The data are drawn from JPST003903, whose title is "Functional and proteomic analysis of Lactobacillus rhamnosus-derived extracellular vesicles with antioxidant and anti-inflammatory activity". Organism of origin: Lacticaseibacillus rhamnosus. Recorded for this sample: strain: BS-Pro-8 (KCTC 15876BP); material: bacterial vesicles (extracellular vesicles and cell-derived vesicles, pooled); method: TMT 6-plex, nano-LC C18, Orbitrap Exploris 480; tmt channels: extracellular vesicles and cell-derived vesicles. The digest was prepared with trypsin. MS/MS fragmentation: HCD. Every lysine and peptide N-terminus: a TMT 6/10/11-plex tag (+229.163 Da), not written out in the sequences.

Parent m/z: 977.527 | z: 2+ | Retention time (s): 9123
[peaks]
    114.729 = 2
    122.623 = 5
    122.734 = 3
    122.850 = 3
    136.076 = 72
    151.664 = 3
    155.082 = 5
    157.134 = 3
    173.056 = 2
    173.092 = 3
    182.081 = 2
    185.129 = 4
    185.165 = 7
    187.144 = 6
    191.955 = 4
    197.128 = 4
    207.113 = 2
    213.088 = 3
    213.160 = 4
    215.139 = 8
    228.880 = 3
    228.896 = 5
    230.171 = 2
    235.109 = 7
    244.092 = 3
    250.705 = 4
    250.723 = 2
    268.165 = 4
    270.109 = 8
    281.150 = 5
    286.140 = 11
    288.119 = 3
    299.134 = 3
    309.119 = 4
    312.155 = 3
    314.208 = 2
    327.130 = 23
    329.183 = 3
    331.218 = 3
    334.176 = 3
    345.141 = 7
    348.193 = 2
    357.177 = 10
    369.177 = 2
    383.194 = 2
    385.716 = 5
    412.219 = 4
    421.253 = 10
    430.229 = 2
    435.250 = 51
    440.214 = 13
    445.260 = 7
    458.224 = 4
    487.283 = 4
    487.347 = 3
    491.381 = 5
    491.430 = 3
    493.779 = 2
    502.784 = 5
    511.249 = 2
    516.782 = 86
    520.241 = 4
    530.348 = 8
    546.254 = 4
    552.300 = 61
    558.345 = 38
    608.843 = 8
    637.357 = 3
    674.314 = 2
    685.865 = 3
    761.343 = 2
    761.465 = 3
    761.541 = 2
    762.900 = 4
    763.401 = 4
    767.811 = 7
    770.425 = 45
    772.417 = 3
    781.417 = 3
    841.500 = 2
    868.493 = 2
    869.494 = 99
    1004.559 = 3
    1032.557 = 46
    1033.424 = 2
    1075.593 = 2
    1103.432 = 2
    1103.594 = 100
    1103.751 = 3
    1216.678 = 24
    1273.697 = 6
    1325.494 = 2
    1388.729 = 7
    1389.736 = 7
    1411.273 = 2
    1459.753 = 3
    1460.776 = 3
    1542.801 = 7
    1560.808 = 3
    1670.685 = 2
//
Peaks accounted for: y1 at 182.081; y2 at 281.150; b1 at 331.218; b2 at 445.260; b3 at 558.345; b5 at 770.425; b6 at 869.494; b7 at 1032.557; b8 at 1103.594; b9 at 1216.678; b10 at 1273.697; b11 at 1388.729; b12 at 1459.753; b13 at 1560.808; b13-18 at 1542.801; a3 at 530.348; a6 at 841.500; a7 at 1004.559; a8 at 1075.593; AT-18 internal at 155.082; AI-28 internal at 157.134; GD internal at 173.056; AT internal at 173.092; AI internal at 185.129; LV-28 internal at 185.165; TL-28 internal at 187.144; TL-18 internal at 197.128; YA-28 internal at 207.113; PD internal at 213.088; LV internal at 213.160; TL internal at 215.139; YA internal at 235.109; GDA internal at 244.092; DAT-18 internal at 270.109; IGD internal at 286.140; DAT internal at 288.119; PDV internal at 312.155; TLV internal at 314.208; VYA internal at 334.176; GDAT internal at 345.141; YAI internal at 348.193; AIGD internal at 357.177; NLPD internal at 440.214; PDVYA internal at 546.254; Imm-Y at 136.076; intact tag at 230.171; b11 iso1 at 1389.736
Call: TNLPDVYAIGDATLVY
Confidence in the match: near certain, 99%
PTMs: only the fixed ones
Calculated mass: 1953.0298 Da
Matched intensity: 61%
Cleavages seen: 14 of 15
Measured neutral mass: 1953.039 Da
Stretches of unproven order: P4-D5